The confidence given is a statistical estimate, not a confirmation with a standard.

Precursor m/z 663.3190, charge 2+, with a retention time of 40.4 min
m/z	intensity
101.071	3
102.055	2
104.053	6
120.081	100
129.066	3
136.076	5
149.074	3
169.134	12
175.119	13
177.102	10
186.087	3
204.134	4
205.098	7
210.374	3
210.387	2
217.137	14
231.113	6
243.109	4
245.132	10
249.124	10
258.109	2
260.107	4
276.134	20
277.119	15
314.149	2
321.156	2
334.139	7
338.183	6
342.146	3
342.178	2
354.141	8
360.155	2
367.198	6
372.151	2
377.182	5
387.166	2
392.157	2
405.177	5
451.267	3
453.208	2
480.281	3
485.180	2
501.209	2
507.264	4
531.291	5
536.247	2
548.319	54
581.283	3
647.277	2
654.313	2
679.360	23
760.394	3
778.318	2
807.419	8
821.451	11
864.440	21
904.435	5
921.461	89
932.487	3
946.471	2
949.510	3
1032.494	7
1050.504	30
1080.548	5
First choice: AGFEGGQMPLYR - high, 99%
Mods: none | Elemental formula: C59H88N16O17S | Monoisotopic mass: 1324.6234 Da | Precursor mass error: +0.0 ppm | Share of listed intensity explained: 80% | Backbone bonds with an ion: 10 of 11 | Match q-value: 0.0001 | Measured neutral mass: 1324.623 Da | Residues the ladder does not order: A1-G2
Annotated peaks:
101.071	3	a2+
102.055	2	Imm-E
104.053	6	Imm-M
120.081	100	Imm-F
129.066	3	b2+
136.076	5	Imm-Y
149.074	3	none
169.134	12	none
175.119	13	y1+
177.102	10	int. GF-CO
186.087	3	int. GQ
204.134	4	none
205.098	7	int. GF
210.374	3	none
210.387	2	none
217.137	14	none
231.113	6	none
243.109	4	int. GGQ
245.132	10	none
249.124	10	int. FE-CO
258.109	2	none
260.107	4	int. QM
276.134	20	b3+
277.119	15	int. FE
314.149	2	none
321.156	2	y2-NH3+
334.139	7	int. GFE
338.183	6	y2+
342.146	3	none
342.178	2	none
354.141	8	none
360.155	2	none
367.198	6	none
372.151	2	int. EGGQ
377.182	5	a4+
387.166	2	b4-H2O+
392.157	2	none
405.177	5	b4+
451.267	3	y3+
453.208	2	none
480.281	3	none
485.180	2	none
501.209	2	b6-H2O+
507.264	4	none
531.291	5	y4-NH3+
536.247	2	none
548.319	54	y4+
581.283	3	none
647.277	2	b7+
654.313	2	precursor-H2O++
679.360	23	y5+
760.394	3	none
778.318	2	b8+
807.419	8	y6+
821.451	11	none
864.440	21	y7+
904.435	5	y8-NH3+
921.461	89	y8+
932.487	3	none
946.471	2	none
949.510	3	none
1032.494	7	y9-H2O+
1050.504	30	y9+
1080.548	5	none

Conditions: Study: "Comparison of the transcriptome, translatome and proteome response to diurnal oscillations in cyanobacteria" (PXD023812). The specimen is from Synechocystis sp. PCC 6803 substr. GT-I. Recorded for this sample: strain: PCC 6803 substrain GT-I; material: cells; medium: BG-11; setting: turbidostat photobioreactor, artificial day-night light regime, 7% CO2. Digestion of the proteins employed trypsin. The peptide ions were fragmented by HCD; the mass spectrometer was Q Exactive HF.